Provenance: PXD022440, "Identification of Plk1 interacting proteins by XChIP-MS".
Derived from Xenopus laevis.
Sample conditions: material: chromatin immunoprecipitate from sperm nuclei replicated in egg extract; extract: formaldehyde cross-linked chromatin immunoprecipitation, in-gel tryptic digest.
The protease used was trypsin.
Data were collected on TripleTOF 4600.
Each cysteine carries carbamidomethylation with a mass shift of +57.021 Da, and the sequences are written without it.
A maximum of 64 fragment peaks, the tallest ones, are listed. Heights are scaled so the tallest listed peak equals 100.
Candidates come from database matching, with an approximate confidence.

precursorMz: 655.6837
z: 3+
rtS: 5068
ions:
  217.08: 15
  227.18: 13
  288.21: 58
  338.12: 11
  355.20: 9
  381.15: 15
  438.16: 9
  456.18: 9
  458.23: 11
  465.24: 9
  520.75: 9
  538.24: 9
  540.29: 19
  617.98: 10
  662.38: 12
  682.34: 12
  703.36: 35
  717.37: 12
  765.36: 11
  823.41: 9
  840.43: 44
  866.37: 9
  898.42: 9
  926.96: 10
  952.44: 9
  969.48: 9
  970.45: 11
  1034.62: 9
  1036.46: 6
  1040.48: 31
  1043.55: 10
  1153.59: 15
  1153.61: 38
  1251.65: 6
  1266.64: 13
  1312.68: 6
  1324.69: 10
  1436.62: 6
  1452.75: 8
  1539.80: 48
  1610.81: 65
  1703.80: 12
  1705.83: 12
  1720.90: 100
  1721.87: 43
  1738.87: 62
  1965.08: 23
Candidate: LLQASEGILAEHYHDLR
Posterior probability: 99%
Chemical formula: C87H137N25O27
Mass error: +9.0 ppm
Explained intensity: 48%
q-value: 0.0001
Neutral mass: 1964.029 Da
Residues whose order the peaks leave open: A4-S5, E6-G7, H14-D15, L16-R17
Annotation: 1610.81 = y14, 1738.87 = y15, 288.21 = y2, 840.43 = y6, 1721.87 = y15-NH3, 703.36 = y5, 1040.48 = y8, 540.29 = y4, 1153.59 = y9, 1266.64 = y10, 227.18 = b2, 682.34 = b7-NH3, 952.44 = y7-NH3, 520.75 = y8²⁺, 969.48 = y7, 1452.75 = y12